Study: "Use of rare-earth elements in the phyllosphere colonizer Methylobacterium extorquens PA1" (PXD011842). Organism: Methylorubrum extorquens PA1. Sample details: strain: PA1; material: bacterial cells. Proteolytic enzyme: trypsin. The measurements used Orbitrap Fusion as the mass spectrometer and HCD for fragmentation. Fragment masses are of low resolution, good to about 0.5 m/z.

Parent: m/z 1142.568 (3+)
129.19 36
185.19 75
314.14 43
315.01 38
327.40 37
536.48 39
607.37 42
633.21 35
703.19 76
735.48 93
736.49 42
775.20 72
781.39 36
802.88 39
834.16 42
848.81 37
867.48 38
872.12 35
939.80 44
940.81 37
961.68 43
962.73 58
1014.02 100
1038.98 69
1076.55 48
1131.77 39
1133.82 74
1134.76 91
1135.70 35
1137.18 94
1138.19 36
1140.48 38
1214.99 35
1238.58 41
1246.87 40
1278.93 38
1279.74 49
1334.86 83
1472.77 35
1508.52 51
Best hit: ALEVAEEKEAMAQFGSADSGASLGDILGAAFNKK (0.90)
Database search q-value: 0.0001; Organism: Methylorubrum extorquens; Residues the ladder does not order: A1-L2, V4-K8, E9-G15, S16-G20, A21-S22, G28-A29, F31-K34
Fragment assignments: 129.19 = y1-H2O+, 185.19 = b2+, 314.14 = b3+, 536.48 = y4+, 607.37 = y5+, 703.19 = y14++, 735.48 = y7+, 736.49 = y7+ 13C, 802.88 = b15++, 848.81 = y8+, 939.80 = b18++ or y20++, 961.68 = y9+, 1076.55 = y10+, 1133.82 = y11+, 1246.87 = y12+, 1278.93 = y26++